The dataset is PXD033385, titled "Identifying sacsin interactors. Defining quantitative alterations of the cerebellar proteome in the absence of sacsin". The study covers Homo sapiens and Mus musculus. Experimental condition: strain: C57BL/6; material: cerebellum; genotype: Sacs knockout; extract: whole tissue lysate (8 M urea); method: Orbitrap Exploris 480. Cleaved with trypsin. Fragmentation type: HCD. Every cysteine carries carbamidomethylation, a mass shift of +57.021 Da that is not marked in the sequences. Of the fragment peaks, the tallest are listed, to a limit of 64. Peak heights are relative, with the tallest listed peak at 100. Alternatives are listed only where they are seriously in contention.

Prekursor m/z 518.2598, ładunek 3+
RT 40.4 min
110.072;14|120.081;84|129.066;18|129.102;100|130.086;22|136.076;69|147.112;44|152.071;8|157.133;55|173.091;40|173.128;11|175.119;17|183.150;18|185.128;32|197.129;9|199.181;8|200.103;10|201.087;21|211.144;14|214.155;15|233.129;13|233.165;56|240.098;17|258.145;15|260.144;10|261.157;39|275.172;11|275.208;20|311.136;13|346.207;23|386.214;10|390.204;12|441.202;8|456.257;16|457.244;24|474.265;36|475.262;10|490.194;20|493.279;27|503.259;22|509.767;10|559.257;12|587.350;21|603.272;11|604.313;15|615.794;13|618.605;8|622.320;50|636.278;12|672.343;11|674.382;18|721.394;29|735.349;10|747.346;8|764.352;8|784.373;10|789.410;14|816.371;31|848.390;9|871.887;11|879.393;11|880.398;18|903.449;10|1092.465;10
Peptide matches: {"FLEPYNDSIQAQK": "very strong, 99%"}
Formula: C70H105N17O23 | Theoretical neutral mass: 1551.7569 Da | Error: +0.4 ppm | Matched intensity: 48% | Bond coverage: 10 of 12 | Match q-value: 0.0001 | Order not shown by the fragments: F1-L2, P4-Y5
Assignments:
129.102 y1-H2O
120.081 Imm-F
136.076 Imm-Y
233.165 a2
147.112 y1
261.157 b2
474.265 y4
457.244 y4-NH3
346.207 y3
130.086 y1-NH3
587.350 y5
490.194 internal-PYND
674.382 y6
456.257 y4-H2O
258.145 y2-NH3
789.410 y7
390.204 b3
879.393 b7
275.172 y2
903.449 y8
764.352 b6